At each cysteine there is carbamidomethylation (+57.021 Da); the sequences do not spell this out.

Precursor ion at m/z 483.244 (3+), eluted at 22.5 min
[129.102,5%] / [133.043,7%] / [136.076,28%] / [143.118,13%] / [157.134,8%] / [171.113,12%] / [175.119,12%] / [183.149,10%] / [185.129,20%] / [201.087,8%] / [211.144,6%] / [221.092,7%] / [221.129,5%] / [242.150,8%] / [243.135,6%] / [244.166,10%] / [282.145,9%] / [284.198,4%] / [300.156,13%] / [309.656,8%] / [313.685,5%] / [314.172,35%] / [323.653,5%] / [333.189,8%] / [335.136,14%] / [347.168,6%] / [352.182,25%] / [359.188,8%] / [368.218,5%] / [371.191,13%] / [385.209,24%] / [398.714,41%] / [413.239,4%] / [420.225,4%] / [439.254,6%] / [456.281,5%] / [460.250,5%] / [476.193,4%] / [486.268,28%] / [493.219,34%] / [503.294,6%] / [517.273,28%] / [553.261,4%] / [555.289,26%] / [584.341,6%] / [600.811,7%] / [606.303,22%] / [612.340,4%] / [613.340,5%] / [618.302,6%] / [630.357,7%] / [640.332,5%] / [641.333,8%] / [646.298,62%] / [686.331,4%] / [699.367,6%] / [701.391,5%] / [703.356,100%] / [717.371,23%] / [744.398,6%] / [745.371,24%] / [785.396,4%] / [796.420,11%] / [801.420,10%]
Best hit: TRIDCVPLCGTR (99%)
Molecular formula: C58H102N20O19S2
Monoisotopic mass: 1446.7072 Da
Intensity explained: 42%
Backbone bonds with an ion: 7 of 11
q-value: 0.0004
Neutral mass: 1446.710 Da
Peak assignments:
- 133.043: immonium C(cam)
- 175.119: y1
- 323.653: b5 2+
- 333.189: y3
- 352.182: y6 2+
- 476.193: y4-NH3
- 486.268: b4
- 493.219: y4
- 606.303: y5
- 618.302: a5
- 646.298: b5
- 686.331: y6-NH3
- 703.356: y6
- 717.371: a6
- 745.371: b6
- 785.396: y7-NH3

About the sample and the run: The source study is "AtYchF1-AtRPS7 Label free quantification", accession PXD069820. The sample originates from Arabidopsis thaliana. The proteins were cleaved with trypsin. Fragmentation by HCD; spectra measured on Orbitrap Fusion Lumos.